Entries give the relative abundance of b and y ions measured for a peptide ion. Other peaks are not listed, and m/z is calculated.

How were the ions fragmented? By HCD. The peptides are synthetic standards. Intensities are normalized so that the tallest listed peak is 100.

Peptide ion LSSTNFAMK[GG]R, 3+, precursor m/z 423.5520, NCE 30
[
175.119, 22 [y(1)]
201.123, 17 [b(2)]
274.652, 4 [y(3)++]
310.171, 2 [y(4)++]
383.705, 5 [y(5)++]
417.257, 31 [y(2)]
440.727, 2 [y(6)++]
503.246, 13 [b(5)]
534.766, 2 [y(8)++]
548.297, 100 [y(3)]
578.282, 1 [y(9)++]
619.334, 90 [y(4)]
650.314, 5 [b(6)]
766.403, 38 [y(5)]
880.446, 21 [y(6)]
981.493, 5 [y(7)]
]

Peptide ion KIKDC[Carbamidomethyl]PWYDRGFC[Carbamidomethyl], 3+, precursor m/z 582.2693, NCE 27
[
179.048, 52 [y(1)]
242.186, 4 [b(2)]
323.173, 4 [b(5)++]
326.117, 2 [y(2)]
371.699, 9 [b(6)++]
409.169, 9 [y(6)++]
464.739, 35 [b(7)++]
485.308, 4 [b(4)]
539.240, 7 [y(4)]
546.271, 13 [b(8)++]
550.735, 24 [y(8)++]
630.750, 9 [y(9)++]
645.339, 11 [b(5)]
654.266, 48 [y(5)]
681.835, 4 [b(10)++]
710.346, 4 [b(11)++]
752.311, 17 [y(11)++]
783.880, 28 [b(12)++]
808.853, 22 [y(12)++]
817.330, 100 [y(6)]
928.471, 4 [b(7)]
1003.409, 17 [y(7)]
1100.462, 7 [y(8)]
]

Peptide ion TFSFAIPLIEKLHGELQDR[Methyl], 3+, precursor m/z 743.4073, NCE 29
[
189.135, 4 [y(1)]
249.123, 14 [b(2)]
336.155, 5 [b(3)]
554.261, 5 [b(5)]
619.828, 2 [y(10)++]
676.370, 5 [y(11)++]
731.368, 7 [y(6)]
732.912, 1 [y(12)++]
781.438, 100 [y(13)++]
837.981, 21 [y(14)++]
868.427, 10 [y(7)]
873.499, 20 [y(15)++]
947.033, 12 [y(16)++]
981.511, 7 [y(8)]
990.566, 44 [b(9)]
1109.606, 3 [y(9)]
1238.649, 3 [y(10)]
1561.870, 4 [y(13)]
]

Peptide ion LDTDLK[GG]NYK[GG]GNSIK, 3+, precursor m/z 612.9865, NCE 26
[
147.113, 7 [y(1)]
229.118, 36 [b(2)]
260.197, 3 [y(2)]
330.166, 6 [b(3)]
347.229, 3 [y(3)]
380.719, 2 [y(6)++]
445.193, 8 [b(4)]
461.272, 3 [y(4)]
462.251, 12 [y(7)++]
518.293, 31 [y(5)]
519.272, 12 [y(8)++]
558.277, 3 [b(5)]
640.341, 22 [y(9)++]
696.883, 27 [y(10)++]
754.397, 23 [y(11)++]
760.431, 14 [y(6)]
800.415, 4 [b(6)]
804.921, 100 [y(12)++]
862.434, 78 [y(13)++]
914.458, 4 [b(7)]
923.495, 10 [y(7)]
1037.537, 18 [y(8)]
1279.675, 4 [y(9)]
]

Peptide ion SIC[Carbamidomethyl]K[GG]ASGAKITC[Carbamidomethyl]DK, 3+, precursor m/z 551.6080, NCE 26
[
201.123, 10 [b(2)]
361.154, 2 [b(3)]
446.731, 1 [y(8)++]
490.247, 3 [y(9)++]
523.218, 1 [y(4)]
525.766, 6 [y(10)++]
636.302, 3 [y(5)]
646.835, 14 [y(11)++]
726.850, 100 [y(12)++]
753.856, 2 [b(13)++]
979.488, 1 [y(9)]
1050.525, 2 [y(10)]
]

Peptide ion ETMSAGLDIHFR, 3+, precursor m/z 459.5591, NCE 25
[
175.119, 6 [y(1)]
230.127, 5 [y(3)++]
231.098, 9 [b(2)]
286.669, 13 [y(4)++]
322.187, 14 [y(2)]
344.182, 13 [y(5)++]
400.724, 12 [y(6)++]
429.235, 90 [y(7)++]
464.754, 69 [y(8)++]
508.270, 100 [y(9)++]
572.330, 14 [y(4)]
573.790, 30 [y(10)++]
624.314, 3 [y(11)++]
687.357, 36 [y(5)]
800.441, 5 [y(6)]
857.463, 22 [y(7)]
928.500, 6 [y(8)]
1015.532, 5 [y(9)]
]

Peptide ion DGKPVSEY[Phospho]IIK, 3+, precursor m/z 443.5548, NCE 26
[
147.113, 39 [y(1)]
173.056, 7 [b(2)]
260.197, 30 [y(2)]
292.656, 4 [b(6)++]
301.151, 9 [b(3)]
373.180, 6 [y(5)++]
373.281, 17 [y(3)]
398.203, 7 [b(4)]
416.696, 33 [y(6)++]
478.692, 4 [b(8)++]
497.272, 53 [b(5)]
514.757, 32 [y(8)++]
578.804, 14 [y(9)++]
584.304, 18 [b(6)]
607.315, 13 [y(10)++]
616.311, 100 [y(4)]
713.346, 8 [b(7)]
745.353, 52 [y(5)]
832.385, 49 [y(6)]
931.454, 3 [y(7)]
956.376, 12 [b(8)]
1028.506, 13 [y(8)]
1069.460, 5 [b(9)]
]

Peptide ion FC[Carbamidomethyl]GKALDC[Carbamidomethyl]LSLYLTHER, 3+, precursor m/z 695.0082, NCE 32
[
175.119, 24 [y(1)]
221.114, 4 [y(3)++]
271.638, 6 [y(4)++]
304.162, 12 [y(2)]
308.106, 27 [b(2)]
328.180, 4 [y(5)++]
365.128, 5 [b(3)]
396.689, 2 [b(7)++]
409.711, 14 [y(6)++]
441.220, 24 [y(3)]
466.253, 5 [y(7)++]
476.704, 12 [b(8)++]
493.223, 4 [b(4)]
509.769, 7 [y(8)++]
533.246, 5 [b(9)++]
542.268, 70 [y(4)]
564.260, 7 [b(5)]
576.762, 11 [b(10)++]
646.327, 13 [y(10)++]
655.352, 81 [y(5)]
677.344, 15 [b(6)]
760.382, 3 [y(12)++]
792.371, 13 [b(7)]
795.901, 5 [y(13)++]
818.416, 100 [y(6)]
859.948, 4 [y(14)++]
888.459, 15 [y(15)++]
931.500, 36 [y(7)]
952.402, 19 [b(8)]
968.474, 3 [y(16)++]
1018.532, 62 [y(8)]
1065.486, 4 [b(9)]
1131.616, 8 [y(9)]
1152.518, 9 [b(10)]
1265.602, 4 [b(11)]
1291.646, 5 [y(10)]
1406.673, 6 [y(11)]
]

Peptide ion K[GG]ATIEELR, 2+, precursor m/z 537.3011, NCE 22
[
175.119, 14 [y(1)]
288.203, 43 [y(2)]
314.182, 83 [b(2)]
415.230, 26 [b(3)]
416.232, 4 [y(7)++]
417.246, 15 [y(3)]
546.288, 35 [y(4)]
657.357, 8 [b(5)]
659.372, 30 [y(5)]
760.420, 100 [y(6)]
786.399, 21 [b(6)]
831.457, 14 [y(7)]
899.483, 7 [b(7)]
]

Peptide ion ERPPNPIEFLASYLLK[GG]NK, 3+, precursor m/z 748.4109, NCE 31
[
147.113, 5 [y(1)]
261.156, 28 [y(2)]
286.151, 8 [b(2)]
297.653, 4 [b(5)++]
346.180, 29 [b(6)++]
365.235, 2 [y(5)++]
402.722, 20 [b(7)++]
446.766, 3 [y(6)++]
467.243, 50 [b(8)++]
490.282, 5 [y(7)++]
503.294, 45 [y(3)]
525.801, 5 [y(8)++]
540.777, 100 [b(9)++]
582.343, 2 [y(9)++]
594.299, 49 [b(5)]
597.319, 47 [b(10)++]
616.378, 57 [y(4)]
632.838, 28 [b(11)++]
655.877, 3 [y(10)++]
676.354, 12 [b(12)++]
720.398, 3 [y(11)++]
729.462, 47 [y(5)]
757.886, 5 [b(13)++]
804.436, 21 [b(7)]
814.428, 7 [b(14)++]
825.467, 2 [y(13)++]
870.970, 2 [b(15)++]
892.525, 35 [y(6)]
933.479, 52 [b(8)]
979.557, 80 [y(7)]
992.039, 3 [b(16)++]
1049.060, 2 [b(17)++]
1050.594, 77 [y(8)]
1080.547, 48 [b(9)]
1163.678, 15 [y(9)]
1193.631, 11 [b(10)]
1264.668, 8 [b(11)]
1310.747, 9 [y(10)]
1351.700, 5 [b(12)]
1439.789, 12 [y(11)]
1514.764, 2 [b(13)]
]

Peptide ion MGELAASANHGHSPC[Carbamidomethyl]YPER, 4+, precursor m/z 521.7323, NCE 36
[
175.119, 89 [y(1)]
189.069, 56 [b(2)]
318.112, 38 [b(3)]
401.214, 58 [y(3)]
411.184, 42 [y(6)++]
564.278, 29 [y(4)]
620.270, 41 [y(10)++]
712.810, 23 [y(12)++]
724.308, 30 [y(5)]
756.326, 42 [y(13)++]
791.844, 54 [y(14)++]
821.361, 100 [y(6)]
827.363, 75 [y(15)++]
908.393, 74 [y(7)]
1045.452, 35 [y(8)]
1102.474, 41 [y(9)]
]

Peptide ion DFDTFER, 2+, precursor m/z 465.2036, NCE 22
[
175.119, 3 [y(1)]
263.103, 24 [b(2)]
304.162, 4 [y(2)]
378.130, 8 [b(3)]
407.690, 3 [y(6)++]
451.230, 13 [y(3)]
479.177, 4 [b(4)]
552.278, 27 [y(4)]
667.305, 100 [y(5)]
]

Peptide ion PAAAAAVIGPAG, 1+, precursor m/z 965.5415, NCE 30
[
169.097, 6 [b(2)]
240.134, 14 [b(3)]
244.129, 5 [y(3)]
301.151, 9 [y(4)]
311.171, 25 [b(4)]
382.208, 36 [b(5)]
414.235, 4 [y(5)]
453.246, 100 [b(6)]
552.314, 70 [b(7)]
665.398, 13 [b(8)]
722.420, 8 [b(9)]
]

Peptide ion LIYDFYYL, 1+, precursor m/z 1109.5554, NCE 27
[
227.175, 41 [b(2)]
295.165, 29 [y(2)]
390.239, 14 [b(3)]
458.229, 9 [y(3)]
505.266, 67 [b(4)]
605.297, 6 [y(4)]
652.334, 94 [b(5)]
815.397, 100 [b(6)]
883.387, 7 [y(6)]
978.461, 31 [b(7)]
]